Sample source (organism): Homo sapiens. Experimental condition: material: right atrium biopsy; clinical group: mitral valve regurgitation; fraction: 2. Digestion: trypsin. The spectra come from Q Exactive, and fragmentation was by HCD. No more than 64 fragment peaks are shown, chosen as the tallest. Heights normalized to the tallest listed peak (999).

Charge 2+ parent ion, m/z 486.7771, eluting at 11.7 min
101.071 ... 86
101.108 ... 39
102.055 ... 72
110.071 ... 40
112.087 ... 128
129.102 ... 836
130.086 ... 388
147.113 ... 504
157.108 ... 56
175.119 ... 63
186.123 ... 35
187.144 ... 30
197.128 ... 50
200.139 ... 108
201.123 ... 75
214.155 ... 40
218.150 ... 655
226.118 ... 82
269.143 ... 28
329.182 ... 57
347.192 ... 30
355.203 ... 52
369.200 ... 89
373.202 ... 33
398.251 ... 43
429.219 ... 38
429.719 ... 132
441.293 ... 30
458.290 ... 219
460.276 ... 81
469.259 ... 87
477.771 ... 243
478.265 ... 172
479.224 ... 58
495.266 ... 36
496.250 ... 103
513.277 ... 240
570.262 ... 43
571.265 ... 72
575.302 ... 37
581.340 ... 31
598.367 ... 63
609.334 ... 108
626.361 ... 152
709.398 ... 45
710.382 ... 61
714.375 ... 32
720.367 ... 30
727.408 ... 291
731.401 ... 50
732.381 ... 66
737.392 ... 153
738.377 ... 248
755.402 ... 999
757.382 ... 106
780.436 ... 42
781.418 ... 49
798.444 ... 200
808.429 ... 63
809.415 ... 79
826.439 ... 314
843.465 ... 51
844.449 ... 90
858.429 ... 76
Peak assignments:
101.071  a1+
101.108  immonium K
102.055  immonium E
112.087  immonium R-NH3
129.102  y1-H2O+
130.086  y1-NH3+
147.113  y1+
200.139  y2-H2O+
201.123  y2-NH3+
214.155  a2+
218.150  y2+
329.182  y3-H2O+
347.192  y3+
369.200  b6-H2O++
398.251  b3+
460.276  y4+
477.771  precursor-H2O++
478.265  precursor-NH3++
495.266  b4-H2O+
496.250  b4-NH3+
513.277  b4+
575.302  y5+
598.367  a5+
609.334  b5-NH3+
626.361  b5+
714.375  y6-NH3+
727.408  a6+
731.401  y6+
737.392  b6-H2O+
738.377  b6-NH3+
755.402  b6+
798.444  a7+
808.429  b7-H2O+
809.415  b7-NH3+
826.439  b7+
Top hit: QLRDLEAK (confidence 99%)
Elemental formula: C41H73N13O14
Calculated mass: 971.5400 Da
Precursor mass error: -0.4 ppm
Explained intensity: 79%
Cleavages seen: 6 of 7
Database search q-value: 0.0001
From protein: Unconventional myosin-XVIIIa (MYO18A, Q92614)
Location: 1543-1550
Organism: Homo sapiens
Neutral mass: 971.540 Da